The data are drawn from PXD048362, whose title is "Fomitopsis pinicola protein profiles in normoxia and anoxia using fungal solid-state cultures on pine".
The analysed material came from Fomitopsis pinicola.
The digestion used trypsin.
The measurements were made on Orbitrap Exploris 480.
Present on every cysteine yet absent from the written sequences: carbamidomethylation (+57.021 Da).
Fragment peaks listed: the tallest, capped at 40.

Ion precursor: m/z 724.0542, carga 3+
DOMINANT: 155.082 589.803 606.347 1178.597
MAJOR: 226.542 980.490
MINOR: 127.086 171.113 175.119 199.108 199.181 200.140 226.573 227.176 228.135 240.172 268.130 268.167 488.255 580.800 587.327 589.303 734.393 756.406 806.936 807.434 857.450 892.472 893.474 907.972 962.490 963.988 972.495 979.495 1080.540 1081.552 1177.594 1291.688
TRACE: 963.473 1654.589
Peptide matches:
  ILETTTNADPSTLAISNRPR (fairly confident)
Formula: C91H156N28O33; Precursor error: +0.8 ppm; Share of listed intensity explained: 21%; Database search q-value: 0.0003; Measured neutral mass: 2169.141 Da; Residues whose order the peaks leave open: N7-D9, P10-P19
Peaks accounted for: y1 at 175.119 | a2 at 199.181 | b2 at 227.176 | y11^2 at 606.347 | y14^2 at 756.406 | y16^2 at 857.450 | y17^2 at 907.972 | y18-NH3^2 at 963.988 | y18^2 at 972.495
Probably mixed in: GPIPTSGTFVNQAR (2+), giving b2 at 155.082 | b3 at 268.167 | y4 at 488.255 | y5 at 587.327 | y6 at 734.393 | y9 at 979.495 | y10 at 1080.540 | y11 at 1177.594